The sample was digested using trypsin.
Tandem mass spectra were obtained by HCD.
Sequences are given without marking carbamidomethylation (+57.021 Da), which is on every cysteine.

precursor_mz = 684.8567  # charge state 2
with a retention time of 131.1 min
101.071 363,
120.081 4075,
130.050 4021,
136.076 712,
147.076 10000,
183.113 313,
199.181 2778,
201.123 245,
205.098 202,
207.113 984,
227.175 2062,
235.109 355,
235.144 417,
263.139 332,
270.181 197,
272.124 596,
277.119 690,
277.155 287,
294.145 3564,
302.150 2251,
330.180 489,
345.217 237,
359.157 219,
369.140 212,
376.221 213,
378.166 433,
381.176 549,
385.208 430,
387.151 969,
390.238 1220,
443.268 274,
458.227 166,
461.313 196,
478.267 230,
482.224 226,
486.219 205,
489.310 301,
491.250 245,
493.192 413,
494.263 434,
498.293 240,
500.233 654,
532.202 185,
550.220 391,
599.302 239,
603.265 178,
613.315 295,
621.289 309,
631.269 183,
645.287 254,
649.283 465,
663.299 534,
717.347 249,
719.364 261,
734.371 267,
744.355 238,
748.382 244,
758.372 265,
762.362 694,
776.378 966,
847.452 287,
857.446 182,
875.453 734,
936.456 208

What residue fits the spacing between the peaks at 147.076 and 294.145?
A difference of 147.069 is observed; it matches phenylalanine (F), residue mass 147.068.

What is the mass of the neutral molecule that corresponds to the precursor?
In daltons, 1367.699, from (m/z − 1.00728) × 2.

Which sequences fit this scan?
* IIYVDDGVLSFQ [confident, 99%]

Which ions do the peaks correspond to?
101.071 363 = Q immonium,
120.081 4075 = F immonium,
130.050 4021 = y1-17,
136.076 712 = Y immonium,
147.076 10000 = y1,
183.113 313 = LS-18 internal,
199.181 2778 = a2,
201.123 245 = LS internal,
205.098 202 = none,
207.113 984 = SF-28 internal,
227.175 2062 = b2,
235.109 355 = SF internal,
235.144 417 = YV-28 internal,
263.139 332 = YV internal,
270.181 197 = GVL internal,
272.124 596 = DGV internal,
277.119 690 = y2-17,
277.155 287 = IY internal,
294.145 3564 = y2,
302.150 2251 = none,
330.180 489 = none,
345.217 237 = none,
359.157 219 = none,
369.140 212 = none,
376.221 213 = IYV internal,
378.166 433 = YVD internal,
381.176 549 = y3,
385.208 430 = DGVL internal,
387.151 969 = VDDG internal,
390.238 1220 = b3,
443.268 274 = none,
458.227 166 = none,
461.313 196 = a4,
478.267 230 = none,
482.224 226 = none,
486.219 205 = none,
489.310 301 = b4,
491.250 245 = IYVD internal,
493.192 413 = YVDD internal,
494.263 434 = y4,
498.293 240 = none,
500.233 654 = none,
532.202 185 = none,
550.220 391 = none,
599.302 239 = none,
603.265 178 = none,
613.315 295 = none,
621.289 309 = none,
631.269 183 = none,
645.287 254 = none,
649.283 465 = none,
663.299 534 = none,
717.347 249 = none,
719.364 261 = b6,
734.371 267 = none,
744.355 238 = none,
748.382 244 = a7,
758.372 265 = b7-18,
762.362 694 = none,
776.378 966 = b7,
847.452 287 = a8,
857.446 182 = b8-18,
875.453 734 = b8,
936.456 208 = none

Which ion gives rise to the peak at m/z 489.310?
The peak at m/z 489.310 is assigned to b4, which represents the first 4 residues (IIYV), charge 1+.

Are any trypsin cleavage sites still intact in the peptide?
Zero.

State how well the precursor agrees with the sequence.
Using the theoretical m/z of 684.8559, one obtains an error of +1.1 ppm.